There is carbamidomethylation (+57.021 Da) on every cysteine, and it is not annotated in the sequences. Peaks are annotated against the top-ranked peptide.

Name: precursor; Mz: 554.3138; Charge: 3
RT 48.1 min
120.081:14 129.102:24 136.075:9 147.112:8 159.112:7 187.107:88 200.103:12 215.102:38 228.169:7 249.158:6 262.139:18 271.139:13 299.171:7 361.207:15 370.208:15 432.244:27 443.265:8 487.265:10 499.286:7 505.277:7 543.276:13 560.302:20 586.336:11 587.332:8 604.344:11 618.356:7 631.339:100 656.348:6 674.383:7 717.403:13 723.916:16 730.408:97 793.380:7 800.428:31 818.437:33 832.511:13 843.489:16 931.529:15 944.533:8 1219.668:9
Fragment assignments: y1 147.112, y2 262.139, y3 361.207, y4 432.244, y5 560.302, y6 631.339, y7 730.408, y8 843.489, y9 944.533, y11 1219.668, y1-H2O 129.102, y5-NH3 543.276, internal-VD-CO 187.107, internal-AQ 200.103, internal-VD 215.102, internal-AQA 271.139, internal-VAQ 299.171, internal-VAQA 370.208, immonium F 120.081
Best match: (+42.01)-RSRFQTLVAQAVDK - 90%
Molecular formula: C72H121N23O22
Precursor error: +8.4 ppm
Bonds covered: 10 of 13
Residues whose order the peaks leave open: R1-R3, F4-Q5

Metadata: The specimen is from Homo sapiens. The data were collected using HCD fragmentation.